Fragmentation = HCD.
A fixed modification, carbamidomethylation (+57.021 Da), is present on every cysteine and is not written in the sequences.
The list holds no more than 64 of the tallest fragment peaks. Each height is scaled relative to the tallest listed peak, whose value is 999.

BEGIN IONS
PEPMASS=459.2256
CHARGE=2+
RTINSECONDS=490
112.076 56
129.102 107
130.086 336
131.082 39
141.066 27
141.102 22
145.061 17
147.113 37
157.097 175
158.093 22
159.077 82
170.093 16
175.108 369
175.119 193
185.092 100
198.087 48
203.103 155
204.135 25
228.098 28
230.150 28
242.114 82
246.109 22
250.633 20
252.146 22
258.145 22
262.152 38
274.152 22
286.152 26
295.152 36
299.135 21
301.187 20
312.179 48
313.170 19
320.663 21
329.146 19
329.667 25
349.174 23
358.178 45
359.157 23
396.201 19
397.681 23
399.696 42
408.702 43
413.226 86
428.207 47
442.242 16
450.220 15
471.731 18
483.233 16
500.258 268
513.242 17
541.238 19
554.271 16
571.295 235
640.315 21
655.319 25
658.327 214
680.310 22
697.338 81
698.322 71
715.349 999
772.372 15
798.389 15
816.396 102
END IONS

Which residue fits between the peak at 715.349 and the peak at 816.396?
The spacing of 101.047 matches threonine (T), whose residue mass is 101.048.

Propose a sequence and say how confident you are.
TTGSASTHR (firm)

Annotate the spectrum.
175.12 -> y1, 312.18 -> y2, 413.23 -> y3, 500.26 -> y4, 250.63 -> y4++, 571.30 -> y5, 286.15 -> y5++, 658.33 -> y6, 329.67 -> y6++, 715.35 -> y7, 358.18 -> y7++, 816.40 -> y8, 408.70 -> y8++, 203.10 -> b2, 158.09 -> y1-NH3, 295.15 -> y2-NH3, 396.20 -> y3-NH3, 483.23 -> y4-NH3, 554.27 -> y5-NH3, 640.32 -> y6-H2O, 320.66 -> y6-H2O++, 697.34 -> y7-H2O, 698.32 -> y7-NH3, 349.17 -> y7-H2O++, 798.39 -> y8-H2O, 399.70 -> y8-H2O++, 185.09 -> b2-H2O, 242.11 -> b3-H2O, 329.15 -> b4-H2O, 175.11 -> a2, 450.22 -> precursor-H2O++, 131.08 -> TG-CO internal, 141.07 -> TG-H2O internal, 145.06 -> GS internal, 159.08 -> TG internal, 228.10 -> TGS-H2O internal, 246.11 -> TGS internal

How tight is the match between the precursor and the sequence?
We calculate m/z 459.2254, so the error is +0.4 ppm.